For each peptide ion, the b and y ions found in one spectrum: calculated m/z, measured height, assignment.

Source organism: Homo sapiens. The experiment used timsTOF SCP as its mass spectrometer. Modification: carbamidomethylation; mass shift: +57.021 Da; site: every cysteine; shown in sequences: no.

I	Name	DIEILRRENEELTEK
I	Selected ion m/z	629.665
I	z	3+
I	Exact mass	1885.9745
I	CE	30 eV
699.355|1.000 b11++
755.897|0.782 b12++
870.942|0.774 b14++
806.420|0.692 b13++
740.430|0.579 b6
490.287|0.571 y4

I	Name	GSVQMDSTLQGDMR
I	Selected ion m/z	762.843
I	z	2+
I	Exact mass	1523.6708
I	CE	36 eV
606.266|1.000 y5
719.350|0.941 y6
919.419|0.773 b9
907.430|0.756 y8
478.208|0.697 y4
1153.498|0.681 y10
618.255|0.580 b6
503.228|0.571 b5
806.335|0.513 b8
1022.457|0.487 y9
372.188|0.471 b4
820.398|0.454 y7

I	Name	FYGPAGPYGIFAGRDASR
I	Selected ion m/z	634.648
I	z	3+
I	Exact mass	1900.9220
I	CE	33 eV
767.892|1.000 y15++
655.336|0.941 y12++
719.365|0.861 y14++
683.847|0.854 y13++
796.402|0.774 y16++
525.278|0.730 y10++
333.188|0.701 y3
877.934|0.569 y17++
368.160|0.562 b3
496.767|0.562 y9++
311.139|0.503 b2
593.272|0.328 b6

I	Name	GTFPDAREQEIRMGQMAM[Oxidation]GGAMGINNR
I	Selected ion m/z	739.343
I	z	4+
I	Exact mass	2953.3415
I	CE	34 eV
403.205|1.000 y3
403.198|0.883 b4
306.145|0.755 b3
573.310|0.755 y5
959.949|0.683 b17++
352.679|0.678 y6++
889.431|0.661 y9
1061.977|0.617 b19++
518.737|0.578 y10++
1220.037|0.522 b23++
832.409|0.511 y8
858.910|0.444 b15++
516.289|0.422 y4
1107.503|0.367 y11
775.388|0.333 y7
1036.466|0.322 y10
1090.488|0.250 b20++
700.849|0.244 b12++
589.262|0.211 b6
704.351|0.183 y6

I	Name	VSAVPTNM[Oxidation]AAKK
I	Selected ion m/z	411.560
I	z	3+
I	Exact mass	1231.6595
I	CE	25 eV
339.684|1.000 y6++
390.208|0.738 y7++
438.734|0.725 y8++
275.208|0.678 y2
258.145|0.658 b3
678.360|0.658 y6
564.317|0.645 y5
876.461|0.631 y8
779.408|0.577 y7
346.245|0.335 y3
488.268|0.081 y9++

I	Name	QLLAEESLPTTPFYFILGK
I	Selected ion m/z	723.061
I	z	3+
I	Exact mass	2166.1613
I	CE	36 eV
740.434|1.000 y6
642.355|0.892 y11++
430.302|0.569 y4
771.388|0.508 b7
984.555|0.385 y8
492.781|0.308 y8++
1085.603|0.269 y9
355.234|0.069 b3

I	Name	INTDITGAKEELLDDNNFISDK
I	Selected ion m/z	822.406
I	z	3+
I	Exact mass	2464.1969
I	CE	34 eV
1067.464|1.000 y9
643.335|0.914 b12++
658.341|0.897 b6
586.793|0.882 b11++
419.209|0.842 y7++
1119.542|0.795 y20++
723.367|0.756 y6
954.963|0.708 y17++
837.410|0.614 y7
1102.540|0.599 b20++
1011.505|0.567 y18++
349.172|0.559 y3
1069.018|0.527 y19++
904.439|0.417 y16++
557.293|0.323 b5
952.437|0.157 y8

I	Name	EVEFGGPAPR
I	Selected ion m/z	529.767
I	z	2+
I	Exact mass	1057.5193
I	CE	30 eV
440.262|1.000 y4
358.161|0.764 b3
554.305|0.688 y6
701.373|0.655 y7
497.283|0.622 y5
830.416|0.426 y8
229.118|0.396 b2
619.272|0.367 b6
343.209|0.342 y3
505.229|0.294 b4
272.172|0.251 y2
929.484|0.247 y9
716.325|0.182 b7
562.251|0.033 b5

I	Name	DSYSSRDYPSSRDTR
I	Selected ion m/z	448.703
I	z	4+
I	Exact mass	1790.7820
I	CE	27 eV
276.167|1.000 y2
491.241|0.802 y8++
409.709|0.538 y7++
701.305|0.403 b12++
391.194|0.382 y3
811.322|0.337 b7
721.359|0.316 y6
548.755|0.295 y9++
634.327|0.295 y5
818.411|0.288 y7
696.295|0.285 b6
366.130|0.260 b3

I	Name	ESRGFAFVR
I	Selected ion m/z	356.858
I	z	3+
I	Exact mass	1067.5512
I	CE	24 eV
421.256|1.000 y3
470.262|0.693 y8++
430.204|0.675 b4
274.187|0.613 y2
492.293|0.552 y4
696.383|0.540 y6
648.310|0.442 b6
577.273|0.331 b5
639.361|0.135 y5